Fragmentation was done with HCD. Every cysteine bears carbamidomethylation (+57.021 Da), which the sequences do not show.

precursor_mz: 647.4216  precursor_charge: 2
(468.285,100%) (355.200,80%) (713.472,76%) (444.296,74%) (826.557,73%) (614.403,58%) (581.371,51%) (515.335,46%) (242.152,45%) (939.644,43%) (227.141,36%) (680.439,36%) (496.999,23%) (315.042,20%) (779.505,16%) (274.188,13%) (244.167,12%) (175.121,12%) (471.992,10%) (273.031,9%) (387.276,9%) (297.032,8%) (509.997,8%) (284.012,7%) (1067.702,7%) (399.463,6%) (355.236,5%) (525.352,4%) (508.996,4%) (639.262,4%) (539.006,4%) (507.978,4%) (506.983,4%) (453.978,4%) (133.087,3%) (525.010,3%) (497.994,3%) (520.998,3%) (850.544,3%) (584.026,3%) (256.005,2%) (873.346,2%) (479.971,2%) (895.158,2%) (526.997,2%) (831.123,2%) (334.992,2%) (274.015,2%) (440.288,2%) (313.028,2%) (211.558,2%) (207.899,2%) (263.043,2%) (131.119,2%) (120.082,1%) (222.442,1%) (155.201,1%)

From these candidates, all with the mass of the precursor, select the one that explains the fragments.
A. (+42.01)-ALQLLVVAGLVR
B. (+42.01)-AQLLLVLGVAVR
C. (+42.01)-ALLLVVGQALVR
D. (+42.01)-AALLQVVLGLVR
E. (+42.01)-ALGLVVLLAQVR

Choice A, (+42.01)-ALQLLVVAGLVR. The b and y ion matches total 17 for A, 12 for B, 5 for C, 5 for D and 4 for E.

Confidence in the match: 99%
Peak labels: 175.121 y1, 274.188 y2, 387.276 y3, 444.296 y4, 515.335 y5, 614.403 y6, 713.472 y7, 826.557 y8, 939.644 y9, 1067.702 y10, 227.141 b2, 355.200 b3, 468.285 b4, 581.371 b5, 680.439 b6, 779.505 b7, 850.544 b8, 440.288 a4, 242.152 int. LQ, 355.236 int. LQL